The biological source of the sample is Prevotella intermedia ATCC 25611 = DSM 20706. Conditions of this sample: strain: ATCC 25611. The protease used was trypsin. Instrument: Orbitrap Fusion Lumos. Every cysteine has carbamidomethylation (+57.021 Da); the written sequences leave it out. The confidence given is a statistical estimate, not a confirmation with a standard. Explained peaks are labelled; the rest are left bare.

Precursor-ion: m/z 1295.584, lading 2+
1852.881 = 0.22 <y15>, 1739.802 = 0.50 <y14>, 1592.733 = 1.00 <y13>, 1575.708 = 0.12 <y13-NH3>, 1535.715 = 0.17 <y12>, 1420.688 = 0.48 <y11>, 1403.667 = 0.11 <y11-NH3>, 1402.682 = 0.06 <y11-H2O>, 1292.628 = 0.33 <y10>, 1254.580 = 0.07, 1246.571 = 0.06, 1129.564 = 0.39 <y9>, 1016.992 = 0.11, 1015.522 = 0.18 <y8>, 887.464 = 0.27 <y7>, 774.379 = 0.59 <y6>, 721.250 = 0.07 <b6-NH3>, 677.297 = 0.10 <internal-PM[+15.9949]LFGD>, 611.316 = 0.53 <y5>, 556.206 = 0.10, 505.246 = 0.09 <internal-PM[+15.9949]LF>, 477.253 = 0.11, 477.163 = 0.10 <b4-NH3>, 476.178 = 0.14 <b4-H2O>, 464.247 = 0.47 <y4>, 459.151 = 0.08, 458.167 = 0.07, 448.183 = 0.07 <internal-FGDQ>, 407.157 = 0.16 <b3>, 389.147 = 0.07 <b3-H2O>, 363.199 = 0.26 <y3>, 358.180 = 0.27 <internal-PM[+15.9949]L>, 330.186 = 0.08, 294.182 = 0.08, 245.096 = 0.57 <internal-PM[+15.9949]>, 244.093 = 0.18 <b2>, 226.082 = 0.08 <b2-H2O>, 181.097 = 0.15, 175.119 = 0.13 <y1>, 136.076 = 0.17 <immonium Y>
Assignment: QDYSPM[+15.9949]LFGDQYNQLYFTSTR
How sure: 99%
Molecular formula: C116H164N28O38S | Backbone bonds with an ion: 16 of 20 | Precursor neutral mass: 2589.153 Da